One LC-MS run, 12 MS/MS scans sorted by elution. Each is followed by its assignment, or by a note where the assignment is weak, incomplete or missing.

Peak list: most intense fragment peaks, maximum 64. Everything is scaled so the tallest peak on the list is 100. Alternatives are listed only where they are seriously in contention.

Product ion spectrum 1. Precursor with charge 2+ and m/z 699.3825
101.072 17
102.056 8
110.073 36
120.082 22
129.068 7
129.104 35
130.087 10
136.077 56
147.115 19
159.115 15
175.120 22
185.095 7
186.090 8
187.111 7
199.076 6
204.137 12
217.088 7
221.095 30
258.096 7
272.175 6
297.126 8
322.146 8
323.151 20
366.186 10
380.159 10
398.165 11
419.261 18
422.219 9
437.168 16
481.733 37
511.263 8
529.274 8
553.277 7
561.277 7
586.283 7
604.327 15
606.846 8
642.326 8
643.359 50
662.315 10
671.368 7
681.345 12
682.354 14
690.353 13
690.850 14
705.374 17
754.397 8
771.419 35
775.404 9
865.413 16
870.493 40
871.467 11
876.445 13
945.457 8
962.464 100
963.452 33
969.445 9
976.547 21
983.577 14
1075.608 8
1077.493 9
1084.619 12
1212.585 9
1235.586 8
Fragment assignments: {"y1": 147.115, "y2": 204.137, "y10": 976.547, "y11": 1075.608, "y12(2+)": 606.846, "b2": 186.090, "b3": 323.151, "b4": 422.219, "y1-18": 129.104, "y1-17": 130.087, "y2-17": 187.111, "imm E": 102.056, "imm H": 110.073}
Proposed sequence: ANHVSGTLETALGK 0.75

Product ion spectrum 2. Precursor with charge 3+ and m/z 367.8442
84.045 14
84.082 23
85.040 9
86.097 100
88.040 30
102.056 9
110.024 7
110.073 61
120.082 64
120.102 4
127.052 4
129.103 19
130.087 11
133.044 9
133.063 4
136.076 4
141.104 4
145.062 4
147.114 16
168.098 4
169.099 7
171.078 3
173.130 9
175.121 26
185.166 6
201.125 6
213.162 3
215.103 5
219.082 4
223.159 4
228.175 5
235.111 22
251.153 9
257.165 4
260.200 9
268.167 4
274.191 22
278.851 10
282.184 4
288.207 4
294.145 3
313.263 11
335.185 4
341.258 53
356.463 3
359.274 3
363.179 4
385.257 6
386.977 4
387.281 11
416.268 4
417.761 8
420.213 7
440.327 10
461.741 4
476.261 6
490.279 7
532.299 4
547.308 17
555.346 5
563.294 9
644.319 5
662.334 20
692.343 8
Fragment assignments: {"y1": 175.121, "y4": 563.294, "y5": 692.343, "y6(2+)": 420.213, "a2": 235.111, "imm E-18": 84.045, "imm K-17": 84.082, "imm D": 88.040, "imm E": 102.056, "imm F": 120.082}
Proposed sequence: FDFEEMKR 0.50

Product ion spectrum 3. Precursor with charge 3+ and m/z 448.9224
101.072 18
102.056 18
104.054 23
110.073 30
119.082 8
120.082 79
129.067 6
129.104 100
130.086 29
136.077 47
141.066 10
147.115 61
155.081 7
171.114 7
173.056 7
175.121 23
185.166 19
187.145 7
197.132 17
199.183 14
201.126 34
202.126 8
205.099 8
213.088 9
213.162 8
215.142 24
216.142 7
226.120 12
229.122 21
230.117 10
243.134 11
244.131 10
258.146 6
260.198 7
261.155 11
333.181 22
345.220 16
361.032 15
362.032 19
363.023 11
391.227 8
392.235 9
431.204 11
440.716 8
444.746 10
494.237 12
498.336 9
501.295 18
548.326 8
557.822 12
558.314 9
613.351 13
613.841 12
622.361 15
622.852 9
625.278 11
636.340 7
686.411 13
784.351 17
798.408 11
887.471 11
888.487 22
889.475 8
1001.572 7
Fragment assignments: nothing assigned
Proposed sequence: not identified

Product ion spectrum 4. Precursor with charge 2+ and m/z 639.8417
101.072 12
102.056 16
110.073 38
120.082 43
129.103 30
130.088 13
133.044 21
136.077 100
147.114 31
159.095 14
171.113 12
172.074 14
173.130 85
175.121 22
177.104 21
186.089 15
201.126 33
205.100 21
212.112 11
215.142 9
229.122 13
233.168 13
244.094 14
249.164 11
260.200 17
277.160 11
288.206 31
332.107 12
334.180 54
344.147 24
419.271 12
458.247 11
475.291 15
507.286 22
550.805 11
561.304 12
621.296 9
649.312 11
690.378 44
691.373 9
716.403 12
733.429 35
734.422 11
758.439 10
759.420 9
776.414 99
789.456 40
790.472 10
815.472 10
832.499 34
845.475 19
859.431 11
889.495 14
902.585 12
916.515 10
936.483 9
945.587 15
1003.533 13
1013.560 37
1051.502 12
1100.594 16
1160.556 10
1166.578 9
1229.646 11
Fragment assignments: {"y1": 175.121, "y6": 776.414, "y7": 889.495, "b2": 205.100, "a2": 177.104, "imm Q": 101.072, "imm F": 120.082, "imm Y": 136.077}
Proposed sequence: GFANLPNQVYR 0.80

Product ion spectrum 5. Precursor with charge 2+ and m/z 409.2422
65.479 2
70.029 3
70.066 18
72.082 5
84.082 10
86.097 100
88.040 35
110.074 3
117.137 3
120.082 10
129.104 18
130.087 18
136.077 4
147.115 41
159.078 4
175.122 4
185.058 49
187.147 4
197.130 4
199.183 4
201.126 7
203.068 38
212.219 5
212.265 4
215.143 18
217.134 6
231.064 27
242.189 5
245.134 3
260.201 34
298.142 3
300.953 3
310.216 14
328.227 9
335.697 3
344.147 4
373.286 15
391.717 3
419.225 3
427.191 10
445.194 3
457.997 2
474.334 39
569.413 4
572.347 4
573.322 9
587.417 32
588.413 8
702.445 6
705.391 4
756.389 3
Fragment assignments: {"y1": 147.115, "y2": 260.201, "y3": 373.286, "y4": 474.334, "y5": 587.417, "y6": 702.445, "b2": 231.064, "b3": 344.147, "b4": 445.194, "y1-18": 129.104, "y1-17": 130.087, "y2-18": 242.189, "y5-18": 569.413, "b4-18": 427.191, "a1": 88.040, "a2": 203.068, "int. LT-28": 187.147, "int. LT-18": 197.130, "int. LT": 215.143, "int. LTL-18": 310.216, "int. LTL": 328.227, "imm K-17": 84.082, "imm L/I": 86.097}
Proposed sequence: DDLTLLK 0.99
Mods: none
Molecular formula: C36H64N8O13
Calculated mass: 816.4593 Da
Mass error: +12.9 ppm
Share of listed intensity explained: 73%
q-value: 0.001
Termini: one end was not made by the enzyme
Stretches of unproven order: none

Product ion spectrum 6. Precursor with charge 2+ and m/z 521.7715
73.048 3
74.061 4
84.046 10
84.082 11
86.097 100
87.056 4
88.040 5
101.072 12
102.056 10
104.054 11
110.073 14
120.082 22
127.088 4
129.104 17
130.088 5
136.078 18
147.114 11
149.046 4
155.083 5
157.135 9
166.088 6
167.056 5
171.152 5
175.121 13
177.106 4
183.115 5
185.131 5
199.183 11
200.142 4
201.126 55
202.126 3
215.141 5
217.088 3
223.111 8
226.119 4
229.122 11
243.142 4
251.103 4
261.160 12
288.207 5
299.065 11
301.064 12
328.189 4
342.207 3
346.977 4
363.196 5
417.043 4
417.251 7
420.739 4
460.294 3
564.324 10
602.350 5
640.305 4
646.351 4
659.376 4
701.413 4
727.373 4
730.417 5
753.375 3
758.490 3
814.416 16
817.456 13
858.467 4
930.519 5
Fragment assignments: {"y1": 147.114, "y3": 261.160, "y5": 417.251, "y6": 564.324, "y8": 814.416, "b2": 229.122, "y1-18": 129.104, "y1-17": 130.088, "a1": 88.040, "a2": 201.126, "imm K-17": 84.082, "imm L/I": 86.097, "imm F": 120.082, "imm Y": 136.078}
Proposed sequence: DISYFGVGGK 0.99
Mods: none
Molecular formula: C48H71N11O15
Calculated mass: 1041.5131 Da
Mass error: +14.7 ppm
Share of listed intensity explained: 51%
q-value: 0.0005
Termini: one end was not made by the enzyme
Stretches of unproven order: D1-I2, S3-Y4, G6-V7

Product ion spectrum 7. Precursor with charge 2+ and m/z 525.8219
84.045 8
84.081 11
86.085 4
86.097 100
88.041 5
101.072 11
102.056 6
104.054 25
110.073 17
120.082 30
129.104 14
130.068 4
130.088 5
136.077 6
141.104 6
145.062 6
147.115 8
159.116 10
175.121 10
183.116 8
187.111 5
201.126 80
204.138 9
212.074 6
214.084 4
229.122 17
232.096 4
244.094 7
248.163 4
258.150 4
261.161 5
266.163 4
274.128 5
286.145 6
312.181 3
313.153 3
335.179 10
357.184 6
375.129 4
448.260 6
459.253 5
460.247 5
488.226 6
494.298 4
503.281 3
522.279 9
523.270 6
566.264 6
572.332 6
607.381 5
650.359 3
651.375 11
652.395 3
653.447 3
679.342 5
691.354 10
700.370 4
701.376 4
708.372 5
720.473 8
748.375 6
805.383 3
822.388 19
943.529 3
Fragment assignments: {"y1": 147.115, "y2": 248.163, "y4": 494.298, "y5": 607.381, "y6": 720.473, "b2": 145.062, "b3": 232.096, "y1-18": 129.104, "y1-17": 130.088, "b3-18": 214.084, "b4-18": 313.153, "imm K-17": 84.081, "imm L/I": 86.097, "imm F": 120.082}
Proposed sequence: SGSVLLFVTK 0.95
Mods: none
Molecular formula: C49H83N11O14
Calculated mass: 1049.6121 Da
Mass error: +16.3 ppm
Share of listed intensity explained: 33%
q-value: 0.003
Termini: one end was not made by the enzyme
Stretches of unproven order: S1-G2, F7-V8

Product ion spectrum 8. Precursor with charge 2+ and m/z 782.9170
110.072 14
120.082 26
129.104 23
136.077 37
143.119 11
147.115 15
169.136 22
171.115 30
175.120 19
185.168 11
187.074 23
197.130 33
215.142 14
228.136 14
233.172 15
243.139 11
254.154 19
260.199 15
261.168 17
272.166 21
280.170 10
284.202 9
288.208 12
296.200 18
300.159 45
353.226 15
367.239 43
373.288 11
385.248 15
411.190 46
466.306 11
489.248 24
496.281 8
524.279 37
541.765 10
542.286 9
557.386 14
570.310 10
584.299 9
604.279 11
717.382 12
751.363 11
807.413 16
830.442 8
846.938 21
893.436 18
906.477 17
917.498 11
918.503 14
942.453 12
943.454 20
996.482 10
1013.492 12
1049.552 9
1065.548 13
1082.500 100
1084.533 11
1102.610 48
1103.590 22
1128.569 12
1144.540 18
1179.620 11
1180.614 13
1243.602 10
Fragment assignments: {"y1": 147.115, "y8": 807.413, "y9": 906.477, "y11": 1102.610, "b2": 187.074, "b3": 300.159, "y1-18": 129.104, "a3": 272.166, "imm Y": 136.077}
Proposed sequence: DALYPVVSAASIC(+57.02)AK 0.85
Mods: carbamidomethylation on C13
Molecular formula: C69H113N17O22S
Calculated mass: 1563.7967 Da
Mass error: +14.5 ppm
Share of listed intensity explained: 20%
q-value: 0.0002
Termini: one end was not made by the enzyme
Stretches of unproven order: D1-A2, P5-V6, S8-A14

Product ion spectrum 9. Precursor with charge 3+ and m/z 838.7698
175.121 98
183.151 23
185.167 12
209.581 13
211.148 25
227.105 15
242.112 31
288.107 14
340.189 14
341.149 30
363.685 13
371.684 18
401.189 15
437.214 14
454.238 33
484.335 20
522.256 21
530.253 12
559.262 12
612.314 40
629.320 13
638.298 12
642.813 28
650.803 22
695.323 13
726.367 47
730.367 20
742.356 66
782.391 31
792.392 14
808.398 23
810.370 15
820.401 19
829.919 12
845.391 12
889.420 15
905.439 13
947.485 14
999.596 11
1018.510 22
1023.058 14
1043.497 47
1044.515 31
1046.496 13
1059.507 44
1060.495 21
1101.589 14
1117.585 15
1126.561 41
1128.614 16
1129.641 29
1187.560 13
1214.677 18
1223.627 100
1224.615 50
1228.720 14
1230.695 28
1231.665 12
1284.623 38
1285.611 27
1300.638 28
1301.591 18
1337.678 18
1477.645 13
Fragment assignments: {"y1": 175.121, "y7": 742.356, "y7(2+)": 371.684, "y8": 889.420, "y10": 1043.497, "y10(2+)": 522.256, "y12": 1187.560, "y13": 1284.623, "y13(2+)": 642.813, "y16(2+)": 792.392, "y22(2+)": 1046.496, "b12": 1117.585, "b13": 1230.695, "a2": 185.167}
Proposed sequence: IVPLP(+15.99)GPP(+15.99)GAEGLPGSPGFP(+15.99)GPQGDR 0.30

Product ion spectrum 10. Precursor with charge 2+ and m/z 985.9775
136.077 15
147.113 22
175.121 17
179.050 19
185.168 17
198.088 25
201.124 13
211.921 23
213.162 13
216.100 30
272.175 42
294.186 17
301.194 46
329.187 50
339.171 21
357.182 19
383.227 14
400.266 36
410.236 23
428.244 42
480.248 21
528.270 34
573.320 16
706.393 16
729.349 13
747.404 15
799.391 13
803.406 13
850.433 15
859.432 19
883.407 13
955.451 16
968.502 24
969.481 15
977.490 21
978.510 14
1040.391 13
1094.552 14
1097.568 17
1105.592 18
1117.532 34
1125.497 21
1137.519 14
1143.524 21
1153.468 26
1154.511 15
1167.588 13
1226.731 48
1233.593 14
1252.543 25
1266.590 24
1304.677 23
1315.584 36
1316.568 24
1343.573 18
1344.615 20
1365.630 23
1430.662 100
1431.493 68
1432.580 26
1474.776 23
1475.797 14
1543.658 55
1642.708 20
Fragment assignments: {"y1": 179.050, "y4": 528.270, "y7": 955.451, "y9": 1143.524, "y11": 1315.584, "y13": 1543.658, "b3": 216.100, "b4": 329.187, "b5": 428.244, "y9-18": 1125.497, "b3-18": 198.088, "b5-18": 410.236, "imm Y": 136.077}
Proposed sequence: GTGLVLDGDTSYTYHLVC(+57.02) 0.70

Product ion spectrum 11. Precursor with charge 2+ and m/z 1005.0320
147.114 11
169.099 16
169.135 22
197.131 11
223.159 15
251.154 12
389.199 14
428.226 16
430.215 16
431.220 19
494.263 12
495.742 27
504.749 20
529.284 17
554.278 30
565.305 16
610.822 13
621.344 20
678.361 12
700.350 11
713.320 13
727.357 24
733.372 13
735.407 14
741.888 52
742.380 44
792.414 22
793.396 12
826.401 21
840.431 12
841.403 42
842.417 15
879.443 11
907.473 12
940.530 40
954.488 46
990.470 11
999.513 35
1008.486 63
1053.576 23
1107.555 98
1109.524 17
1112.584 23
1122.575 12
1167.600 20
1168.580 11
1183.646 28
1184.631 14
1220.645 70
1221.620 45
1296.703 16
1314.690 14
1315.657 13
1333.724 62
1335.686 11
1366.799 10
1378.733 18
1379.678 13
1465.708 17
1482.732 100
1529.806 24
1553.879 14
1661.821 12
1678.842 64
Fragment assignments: {"y1": 147.114, "y6": 700.350, "y9": 999.513, "y10": 1112.584, "y11": 1183.646, "y12": 1296.703, "b2": 169.099, "b6": 713.320, "b7": 826.401, "b8-18": 879.443}
Proposed sequence: APTWEQLALGLEHSETVK 0.55

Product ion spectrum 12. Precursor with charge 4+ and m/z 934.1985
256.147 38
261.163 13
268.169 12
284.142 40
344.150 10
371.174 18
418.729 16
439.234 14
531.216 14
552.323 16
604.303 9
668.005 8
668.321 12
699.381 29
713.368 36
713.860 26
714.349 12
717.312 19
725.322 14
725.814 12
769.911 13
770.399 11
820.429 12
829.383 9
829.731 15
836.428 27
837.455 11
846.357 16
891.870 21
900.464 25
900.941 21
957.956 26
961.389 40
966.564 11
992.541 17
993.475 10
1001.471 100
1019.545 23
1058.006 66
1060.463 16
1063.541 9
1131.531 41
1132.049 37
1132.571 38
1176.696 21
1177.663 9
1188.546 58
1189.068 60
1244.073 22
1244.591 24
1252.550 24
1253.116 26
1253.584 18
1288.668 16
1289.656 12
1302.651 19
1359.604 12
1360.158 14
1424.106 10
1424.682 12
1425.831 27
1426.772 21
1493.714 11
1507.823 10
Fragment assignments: {"y3": 439.234, "y4": 552.323, "y5": 699.381, "y6": 836.428, "y6(2+)": 418.729, "y8": 992.541, "y12": 1288.668, "y13(2+)": 713.368, "y14(2+)": 769.911, "y15(2+)": 820.429, "y17(2+)": 957.956, "y18(2+)": 1001.471, "y19(2+)": 1058.006, "y20(2+)": 1131.531, "y21(2+)": 1188.546, "b3": 268.169, "y22-17(2+)": 1244.073, "int. VED": 344.150, "int. PWS": 371.174, "int. PWSC(+57.02)SV": 717.312}
Proposed sequence: GLPWSC(+57.02)SVEDVQNFLSDC(+57.02)TIHD(-18.01)GAAGVHFIYTR 0.35

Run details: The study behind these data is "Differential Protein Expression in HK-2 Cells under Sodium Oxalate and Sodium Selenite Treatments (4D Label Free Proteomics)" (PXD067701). The analysed material came from Homo sapiens. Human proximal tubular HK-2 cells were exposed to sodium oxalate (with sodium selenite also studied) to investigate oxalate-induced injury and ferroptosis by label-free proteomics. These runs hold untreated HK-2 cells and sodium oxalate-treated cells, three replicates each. Digestion protease: trypsin. Data were collected with HCD fragmentation on Q Exactive.